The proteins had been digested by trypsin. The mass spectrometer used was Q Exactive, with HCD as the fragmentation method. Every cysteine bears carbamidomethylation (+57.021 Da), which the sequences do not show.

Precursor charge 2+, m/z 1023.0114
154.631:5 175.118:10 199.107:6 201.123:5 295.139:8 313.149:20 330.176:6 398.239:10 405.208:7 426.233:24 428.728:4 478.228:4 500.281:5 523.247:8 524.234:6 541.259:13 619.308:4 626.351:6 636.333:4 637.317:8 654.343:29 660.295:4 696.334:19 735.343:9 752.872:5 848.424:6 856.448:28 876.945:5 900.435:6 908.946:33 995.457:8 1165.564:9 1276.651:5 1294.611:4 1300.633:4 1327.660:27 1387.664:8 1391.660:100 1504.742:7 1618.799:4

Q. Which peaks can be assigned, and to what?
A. 175.12 = y1; 199.11 = internal PT; 201.12 = a2; 295.14 = internal PTN-18; 313.15 = internal PTN; 405.21 = y3; 426.23 = internal LPTN; 500.28 = y4-18; 523.25 = b5-18; 524.23 = b5-17; 541.26 = b5; 626.35 = a6; 636.33 = b6-18; 637.32 = b6-17; 654.34 = b6; 696.33 = y12^2+; 735.34 = y6; 752.87 = y13^2+; 848.42 = y7; 876.95 = y16-64^2+; 900.44 = y16-17^2+; 908.95 = y16^2+; 995.46 = y8; 1165.56 = y10; 1294.61 = y11; 1327.66 = y12-64; 1391.66 = y12; 1504.74 = y13; 1618.80 = y14

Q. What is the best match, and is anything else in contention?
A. DLPTNLPEGLM[+15.9949]LGCITER
Certainty: 0.90

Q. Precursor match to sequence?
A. Calculation gives m/z 1023.0057, hence an error of +5.5 ppm.

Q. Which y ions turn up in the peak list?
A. y1, y3, y6, y7, y8, y10, y11, y12, y13, y14 and y16.

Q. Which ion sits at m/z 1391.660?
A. m/z 1391.660 is due to y12, that is, the last 12 residues (PEGLMLGCITER), charge 1+.